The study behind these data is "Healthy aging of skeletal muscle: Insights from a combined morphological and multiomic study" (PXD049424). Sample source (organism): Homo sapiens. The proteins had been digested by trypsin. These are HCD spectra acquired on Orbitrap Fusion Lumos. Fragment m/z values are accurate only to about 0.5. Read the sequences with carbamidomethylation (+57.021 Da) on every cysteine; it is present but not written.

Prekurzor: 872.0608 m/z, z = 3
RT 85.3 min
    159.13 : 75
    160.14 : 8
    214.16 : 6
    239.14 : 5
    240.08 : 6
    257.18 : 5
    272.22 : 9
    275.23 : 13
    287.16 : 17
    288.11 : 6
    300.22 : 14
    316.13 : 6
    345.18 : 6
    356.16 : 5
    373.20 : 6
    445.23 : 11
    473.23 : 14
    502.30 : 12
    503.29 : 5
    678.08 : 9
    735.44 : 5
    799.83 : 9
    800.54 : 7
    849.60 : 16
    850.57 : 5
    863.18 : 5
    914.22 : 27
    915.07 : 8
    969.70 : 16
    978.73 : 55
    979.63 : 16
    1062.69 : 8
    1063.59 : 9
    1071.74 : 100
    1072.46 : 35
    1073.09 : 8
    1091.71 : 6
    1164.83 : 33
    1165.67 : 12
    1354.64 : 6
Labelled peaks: W immonium at 159.13 | y2-H2O at 257.18 | y2 at 275.23 | b2 at 287.16 | a3 at 445.23 | b3 at 473.23 | y4 at 502.30 | y4 isotope at 503.29 | y10++ at 678.08 | y11++ at 735.44 | y12++ at 799.83 | y13++ at 849.60 | y14++ at 914.22 | y15-H2O++ at 969.70 | y15++ at 978.73 | y16-H2O++ at 1062.69 | y16++ at 1071.74 | y17++ at 1164.83 | y10 at 1354.64
Peptide call: [+42.0106]-MLWWEEVEDCYEREDVQKK
P(correct): 99%
Alternative assignments: none
Mods: acetylation on the N-terminus
Chemical formula: C115H168N28O38S2
Explained intensity: 70%
Cleavages seen: 10 of 18
Measured neutral mass: 2613.161 Da
Stretches of unproven order: M1-L2, C10-D15, V16-Q17